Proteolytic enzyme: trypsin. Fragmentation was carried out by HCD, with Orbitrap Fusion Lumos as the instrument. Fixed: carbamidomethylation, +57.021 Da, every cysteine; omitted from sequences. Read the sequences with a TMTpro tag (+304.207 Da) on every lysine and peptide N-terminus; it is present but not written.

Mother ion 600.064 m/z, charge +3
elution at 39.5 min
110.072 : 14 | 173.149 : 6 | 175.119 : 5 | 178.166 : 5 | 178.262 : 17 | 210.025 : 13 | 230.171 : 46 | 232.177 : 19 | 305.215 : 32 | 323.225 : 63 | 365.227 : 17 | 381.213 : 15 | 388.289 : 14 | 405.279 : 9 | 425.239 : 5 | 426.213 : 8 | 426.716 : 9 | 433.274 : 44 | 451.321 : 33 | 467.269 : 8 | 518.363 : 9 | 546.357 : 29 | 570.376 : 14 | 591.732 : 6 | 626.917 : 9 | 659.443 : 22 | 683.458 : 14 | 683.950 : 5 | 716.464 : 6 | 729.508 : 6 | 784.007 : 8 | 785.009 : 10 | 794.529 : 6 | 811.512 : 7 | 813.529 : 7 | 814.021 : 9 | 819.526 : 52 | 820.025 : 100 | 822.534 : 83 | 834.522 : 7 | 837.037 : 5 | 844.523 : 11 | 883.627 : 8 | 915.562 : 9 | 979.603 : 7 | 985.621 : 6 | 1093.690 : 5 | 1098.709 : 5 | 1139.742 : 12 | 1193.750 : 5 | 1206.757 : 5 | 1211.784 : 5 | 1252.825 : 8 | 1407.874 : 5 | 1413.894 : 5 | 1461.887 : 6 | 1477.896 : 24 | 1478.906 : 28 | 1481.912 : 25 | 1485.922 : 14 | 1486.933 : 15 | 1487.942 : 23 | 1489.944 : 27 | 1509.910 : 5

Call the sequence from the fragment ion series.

Precursor m/z 600.064 at 3+ works out to 1797.170 Da neutral mass.

Here is the y series, read from the C-terminus and starting from water plus a proton (19.018):
y1 451.321: +432.303 = K(+304.21)
y2 883.627: +432.306 = K(+304.21)
y(n) 1139.742: +256.115 = a mass that would fit Q + Q
y(n) 1252.825: +113.083 = L/I
Subtract the last y ion from the whole peptide (MH+): 545.35 = a gap, perhaps L/I + Q, after taking off the terminal +304.21

Starting from a proton (1.007), the b series reads from the N-terminus:
b1 433.274: +432.267 = Q with the terminal +304.21
b2 546.357: +113.083 = L/I
b3 659.443: +113.086 = L/I
b4 716.464: +57.021 = G
b5 844.523: +128.059 = Q
b6 915.562: +71.039 = A
Final b -> MH+ less water: 864.60 = a mass that would fit K(+304.21) + K(+304.21)

The peptide matched here is QILGQAKK; its mass is calculated as 1797.166 Da. The masses do not tell L from I, so that choice is not read from the ladders.

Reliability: 0.99
Peak assignments:
451.321,y1
883.627,y2
1139.742,y5
570.376,y5++
1252.825,y6
626.917,y6++
683.458,y7++
433.274,b1
546.357,b2
659.443,b3
716.464,b4
844.523,b5
915.562,b6
405.279,a1
518.363,a2
305.215,tag ion